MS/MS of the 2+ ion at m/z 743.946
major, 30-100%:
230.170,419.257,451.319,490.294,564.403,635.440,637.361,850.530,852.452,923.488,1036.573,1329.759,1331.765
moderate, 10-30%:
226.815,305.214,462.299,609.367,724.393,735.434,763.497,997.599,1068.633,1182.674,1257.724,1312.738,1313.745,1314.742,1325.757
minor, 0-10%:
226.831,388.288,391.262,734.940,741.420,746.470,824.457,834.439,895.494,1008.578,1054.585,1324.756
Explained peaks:
305.214  tag ion
391.262  a1
419.257  b1
451.319  y1
462.299  a2
490.294  b2
564.403  y2
609.367  a3
635.440  y3
637.361  b3
724.393  b4
734.940  parent-H2O 2+
735.434  parent-NH3 2+
746.470  y4-NH3
763.497  y4
824.457  a5
834.439  b5-H2O
850.530  y5
852.452  b5
895.494  a6
923.488  b6
997.599  y6
1008.578  a7
1036.573  b7
1068.633  y7
Matches: {"(+304.21)-NAFSQALK(+304.21)": "secure"}
Molecular formula: C55[13C]14H113N13[15N]4O18
Explained intensity: 64%
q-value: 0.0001
Precursor neutral mass: 1485.877 Da
Order not shown by the fragments: none

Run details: Digest: trypsin. Mass spectrometer: Orbitrap Fusion Lumos.